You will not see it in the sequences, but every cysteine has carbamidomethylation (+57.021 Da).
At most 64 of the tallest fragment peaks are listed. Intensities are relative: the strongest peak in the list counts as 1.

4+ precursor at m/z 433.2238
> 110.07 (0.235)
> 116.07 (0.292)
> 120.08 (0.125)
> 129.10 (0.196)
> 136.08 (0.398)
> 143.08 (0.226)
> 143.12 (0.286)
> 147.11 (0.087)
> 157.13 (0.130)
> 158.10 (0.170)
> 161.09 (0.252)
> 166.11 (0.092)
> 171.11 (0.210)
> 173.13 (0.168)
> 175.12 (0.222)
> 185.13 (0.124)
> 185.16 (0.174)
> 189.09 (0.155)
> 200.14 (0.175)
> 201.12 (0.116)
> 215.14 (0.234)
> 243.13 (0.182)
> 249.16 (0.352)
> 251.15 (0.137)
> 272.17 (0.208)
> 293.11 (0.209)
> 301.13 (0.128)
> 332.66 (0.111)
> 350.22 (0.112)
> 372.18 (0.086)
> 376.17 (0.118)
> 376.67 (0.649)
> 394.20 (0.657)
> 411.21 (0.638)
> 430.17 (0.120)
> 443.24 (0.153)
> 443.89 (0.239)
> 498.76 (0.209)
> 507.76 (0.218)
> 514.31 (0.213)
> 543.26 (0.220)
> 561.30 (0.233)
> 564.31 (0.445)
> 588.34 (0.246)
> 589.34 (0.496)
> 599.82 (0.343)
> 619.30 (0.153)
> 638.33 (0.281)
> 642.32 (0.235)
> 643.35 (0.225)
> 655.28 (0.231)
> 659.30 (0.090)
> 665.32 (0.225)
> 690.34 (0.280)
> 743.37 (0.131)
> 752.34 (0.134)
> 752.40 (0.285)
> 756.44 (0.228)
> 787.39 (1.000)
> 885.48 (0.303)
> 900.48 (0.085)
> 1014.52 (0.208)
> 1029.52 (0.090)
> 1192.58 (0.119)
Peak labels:
| m/z | ion |
|---|---|
| 147.11 | y1 |
| 561.30 | y4 |
| 690.34 | y5 |
| 787.39 | y6 |
| 394.20 | y6(2+) |
| 900.48 | y7 |
| 1029.52 | y8 |
| 1192.58 | y9 |
| 665.32 | y10(2+) |
| 443.89 | y10(3+) |
| 189.09 | b2 |
| 129.10 | y1-H2O |
| 161.09 | a2 |
| 350.22 | internal VIH |
| 430.17 | internal HYE |
| 543.26 | internal IHYE |
| 110.07 | immonium H |
| 136.08 | immonium Y |
Best candidate: STVIHYEIPEEREK
Confidence: high, 99%
Mods: none
Formula: C76H120N20O26
Matched intensity: 31%
Bond coverage: 9 of 13
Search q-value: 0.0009
Protein: Protocadherin gamma-C3 (PCDHGC3, Q9UN70)
Protein positions: 30-43
Species: Homo sapiens
Stretches of unproven order: S1-T2, V3-I4, E11-E13

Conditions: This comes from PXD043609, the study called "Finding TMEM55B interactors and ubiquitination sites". The analysed material came from Homo sapiens. Conditions of this sample: strain: U2OS; material: cells; genotype: overexpression of TMEM55B-GFP; extract: GFP immunoprecipitation, gel bands. The enzyme used for digestion was trypsin. Mass spectrometer Orbitrap Fusion Lumos, fragmentation HCD.